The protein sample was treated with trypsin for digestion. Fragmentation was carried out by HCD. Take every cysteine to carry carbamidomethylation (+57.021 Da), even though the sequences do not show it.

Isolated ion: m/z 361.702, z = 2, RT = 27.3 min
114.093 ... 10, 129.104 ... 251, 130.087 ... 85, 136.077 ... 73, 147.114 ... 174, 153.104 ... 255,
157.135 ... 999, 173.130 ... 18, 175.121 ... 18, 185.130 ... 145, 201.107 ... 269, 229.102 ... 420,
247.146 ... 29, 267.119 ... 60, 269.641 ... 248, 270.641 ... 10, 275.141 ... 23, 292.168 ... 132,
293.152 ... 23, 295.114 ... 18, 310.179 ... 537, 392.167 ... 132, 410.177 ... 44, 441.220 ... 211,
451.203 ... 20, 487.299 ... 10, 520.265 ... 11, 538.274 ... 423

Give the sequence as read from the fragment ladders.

For the precursor at m/z 361.702 in charge state 2+, the neutral mass is 721.389 Da.

Start at 19.018 (water plus a proton) and follow the y series from the C-terminus:
y1 147.114: +128.096 = K
y2 310.179: +163.065 = Y
y3 441.220: +131.041 = M
y4 538.274: +97.054 = P
Spacing between the final y ion and MH+: 184.12 = a gap, perhaps A + L/I

What the steps support is <gap 184.12>PMYK; they leave the rest open.

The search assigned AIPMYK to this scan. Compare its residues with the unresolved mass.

AI accounts for the 184.12 gap (calc. 184.121).
The peptide's calculated mass is 721.383 Da.

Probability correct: 0.95
Fragment assignments: 147.114 (y1); 310.179 (y2); 441.220 (y3); 538.274 (y4); 269.641 (y4++); 185.130 (b2); 129.104 (y1-H2O); 130.087 (y1-NH3); 292.168 (y2-H2O); 293.152 (y2-NH3); 520.265 (y4-H2O); 157.135 (a2); 201.107 (int(PM-CO)); 229.102 (int(PM)); 267.119 (int(MY-CO)); 295.114 (int(MY)); 392.167 (int(PMY)); 136.077 (Imm-Y)